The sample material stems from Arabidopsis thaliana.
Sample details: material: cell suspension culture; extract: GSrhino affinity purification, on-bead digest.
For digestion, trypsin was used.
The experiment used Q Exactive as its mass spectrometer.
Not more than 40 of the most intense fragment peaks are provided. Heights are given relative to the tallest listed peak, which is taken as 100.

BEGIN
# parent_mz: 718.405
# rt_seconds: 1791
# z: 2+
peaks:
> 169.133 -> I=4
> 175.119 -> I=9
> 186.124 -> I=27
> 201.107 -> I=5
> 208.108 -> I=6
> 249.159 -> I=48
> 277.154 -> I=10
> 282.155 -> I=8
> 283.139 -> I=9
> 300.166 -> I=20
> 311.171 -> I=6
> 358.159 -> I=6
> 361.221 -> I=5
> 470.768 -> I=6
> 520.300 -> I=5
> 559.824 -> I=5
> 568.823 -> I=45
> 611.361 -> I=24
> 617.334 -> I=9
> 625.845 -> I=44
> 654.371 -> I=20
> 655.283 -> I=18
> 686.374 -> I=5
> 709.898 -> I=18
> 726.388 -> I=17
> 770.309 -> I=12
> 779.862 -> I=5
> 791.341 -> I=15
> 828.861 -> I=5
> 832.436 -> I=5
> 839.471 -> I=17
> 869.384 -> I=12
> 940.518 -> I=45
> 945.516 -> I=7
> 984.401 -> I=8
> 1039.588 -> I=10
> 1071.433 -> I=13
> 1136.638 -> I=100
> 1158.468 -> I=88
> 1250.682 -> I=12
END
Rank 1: GKNPVTLDHLSVR, 99%
Mods: none
Cleavages seen: 9 of 12
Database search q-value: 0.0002
From protein: Small nuclear ribonucleoprotein SmD1b (SMD1B, Q9SY09)
Residues: 49-61
Organism: Arabidopsis thaliana
Residues the ladder does not order: G1-K2, H9-L10, S11-V12
Peak identities: y_1 at 175.119 | b_2 at 186.124 | b_3-H2O at 282.155 | b_3-NH3 at 283.139 | b_3 at 300.166 | int NPV at 311.171 | y_3 at 361.221 | y_8²⁺ at 470.768 | y_9²⁺ at 520.300 | y_10-H2O²⁺ at 559.824 | y_10²⁺ at 568.823 | y_5 at 611.361 | y_11-NH3²⁺ at 617.334 | y_11²⁺ at 625.845 | y_6 at 726.388 | y_7 at 839.471 | y_8 at 940.518 | y_9 at 1039.588 | y_10 at 1136.638 | y_11 at 1250.682